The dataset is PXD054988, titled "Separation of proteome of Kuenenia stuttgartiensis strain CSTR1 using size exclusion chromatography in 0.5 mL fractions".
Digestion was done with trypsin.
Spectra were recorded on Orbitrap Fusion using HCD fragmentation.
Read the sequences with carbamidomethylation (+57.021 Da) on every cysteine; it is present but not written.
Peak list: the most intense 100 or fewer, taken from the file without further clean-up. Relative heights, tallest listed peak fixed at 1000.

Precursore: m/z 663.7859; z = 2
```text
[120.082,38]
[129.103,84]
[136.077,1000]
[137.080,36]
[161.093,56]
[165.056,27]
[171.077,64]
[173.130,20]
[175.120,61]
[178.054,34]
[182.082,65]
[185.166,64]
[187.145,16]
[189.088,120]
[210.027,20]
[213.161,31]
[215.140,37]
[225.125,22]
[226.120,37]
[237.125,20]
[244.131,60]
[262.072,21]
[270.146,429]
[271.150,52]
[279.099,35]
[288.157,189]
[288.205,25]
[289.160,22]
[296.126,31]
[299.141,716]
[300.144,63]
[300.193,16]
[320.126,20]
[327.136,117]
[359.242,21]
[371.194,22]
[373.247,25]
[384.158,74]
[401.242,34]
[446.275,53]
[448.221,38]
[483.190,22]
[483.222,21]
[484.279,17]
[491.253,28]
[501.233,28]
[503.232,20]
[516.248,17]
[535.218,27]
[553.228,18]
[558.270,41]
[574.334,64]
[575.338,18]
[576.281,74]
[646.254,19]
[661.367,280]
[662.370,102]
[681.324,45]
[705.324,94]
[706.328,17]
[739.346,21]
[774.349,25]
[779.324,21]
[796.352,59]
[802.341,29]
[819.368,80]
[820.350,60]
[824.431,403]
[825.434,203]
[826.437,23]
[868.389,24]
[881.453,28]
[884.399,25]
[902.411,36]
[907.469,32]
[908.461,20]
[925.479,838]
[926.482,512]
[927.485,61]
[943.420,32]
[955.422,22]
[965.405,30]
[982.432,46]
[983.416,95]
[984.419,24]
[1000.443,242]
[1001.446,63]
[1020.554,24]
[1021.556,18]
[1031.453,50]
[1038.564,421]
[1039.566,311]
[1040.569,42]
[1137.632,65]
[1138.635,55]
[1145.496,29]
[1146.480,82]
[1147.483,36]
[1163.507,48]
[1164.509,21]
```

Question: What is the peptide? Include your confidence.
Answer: YYGFDKQENY [secure]

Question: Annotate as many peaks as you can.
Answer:
| m/z | ion |
|---|---|
| 120.082 | imm F |
| 136.077 | imm Y |
| 137.080 | imm Y M+1 |
| 182.082 | y1 |
| 279.099 | y2-NH3 |
| 296.126 | y2 |
| 299.141 | a2 |
| 300.144 | a2 M+1 |
| 320.126 | int. GFD |
| 327.136 | b2 |
| 384.158 | b3 |
| 448.221 | int. GFDK |
| 483.190 | int. YGFD |
| 501.233 | int. DKQE |
| 535.218 | y4-H2O |
| 553.228 | y4 |
| 646.254 | b5 |
| 681.324 | y5 |
| 774.349 | b6 |
| 779.324 | y6-NH3 |
| 796.352 | y6 |
| 884.399 | b7-H2O |
| 902.411 | b7 |
| 943.420 | y7 |
| 982.432 | y8-H2O |
| 983.416 | y8-NH3 |
| 984.419 | y8-NH3 M+1 |
| 1000.443 | y8 |
| 1001.446 | y8 M+1 |
| 1031.453 | b8 |
| 1145.496 | b9 |
| 1146.480 | y9-NH3 |
| 1147.483 | y9-NH3 M+1 |
| 1163.507 | y9 |
| 1164.509 | y9 M+1 |

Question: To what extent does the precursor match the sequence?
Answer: The theoretical m/z is 663.7855, which gives an error of +0.6 ppm.

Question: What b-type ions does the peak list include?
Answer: b2, b3, b5, b6, b7, b8 and b9.